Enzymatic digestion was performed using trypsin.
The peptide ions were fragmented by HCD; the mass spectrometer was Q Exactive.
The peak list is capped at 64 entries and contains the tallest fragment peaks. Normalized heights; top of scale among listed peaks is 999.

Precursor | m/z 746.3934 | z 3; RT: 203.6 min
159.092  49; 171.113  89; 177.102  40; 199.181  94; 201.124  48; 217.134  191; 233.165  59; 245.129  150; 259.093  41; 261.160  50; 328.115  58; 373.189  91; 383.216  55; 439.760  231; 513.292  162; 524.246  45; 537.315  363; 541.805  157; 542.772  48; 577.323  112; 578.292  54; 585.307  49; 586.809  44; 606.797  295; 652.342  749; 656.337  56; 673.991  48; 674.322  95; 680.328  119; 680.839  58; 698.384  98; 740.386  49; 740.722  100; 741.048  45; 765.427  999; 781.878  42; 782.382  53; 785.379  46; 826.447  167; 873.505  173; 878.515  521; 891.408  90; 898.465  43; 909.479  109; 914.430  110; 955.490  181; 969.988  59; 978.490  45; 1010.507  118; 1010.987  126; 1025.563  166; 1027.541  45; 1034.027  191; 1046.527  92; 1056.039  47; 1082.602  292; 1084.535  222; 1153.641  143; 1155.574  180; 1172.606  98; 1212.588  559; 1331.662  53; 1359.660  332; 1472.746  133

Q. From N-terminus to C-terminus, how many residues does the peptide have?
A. It contains 19 residues.

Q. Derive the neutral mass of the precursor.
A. Neutral mass = 3 × (m/z − 1.00728) = 2236.158 Da.

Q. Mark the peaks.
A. 537.315 (y4), 652.342 (y5 +D), 765.427 (y6 +I), 383.216 (y6++), 878.515 (y7 +L), 439.760 (y7++), 513.292 (y8++ +F), 1082.602 (y9 +G), 541.805 (y9++), 1153.641 (y10 +A), 577.323 (y10++), 1034.027 (y17++), 171.113 (b2 +GI), 585.307 (b5 +EER), 698.384 (b6 +I), 826.447 (b7 +Q), 955.490 (b8 +E), 1084.535 (b9 +E), 542.772 (b9++), 1155.574 (b10 +A), 578.292 (b10++), 1212.588 (b11 +G), 606.797 (b11++), 1359.660 (b12 +F), 680.328 (b12++), 1472.746 (b13 +L), 217.134 (y3-NH3++), 1331.662 (a12), 740.386 (precursor-H2O+++), 740.722 (precursor-NH3+++), 233.165 (int(FL-CO)), 259.093 (int(EE)), 261.160 (int(FL))

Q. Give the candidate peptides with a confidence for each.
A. GIEERIQEEAGFLIDSFRK, high, 99%

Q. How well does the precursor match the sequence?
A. By calculation the m/z is 746.3902, which means an error of +4.3 ppm.

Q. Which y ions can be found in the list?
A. y4, y5, y6, y7, y8, y9, y10 and y17.

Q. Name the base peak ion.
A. Assignment for m/z 765.427: y6, i.e. the last 6 residues (IDSFRK), charge 1+.

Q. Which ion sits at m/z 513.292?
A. Identity of m/z 513.292: y8++ - the last 8 residues (FLIDSFRK), charge 2+.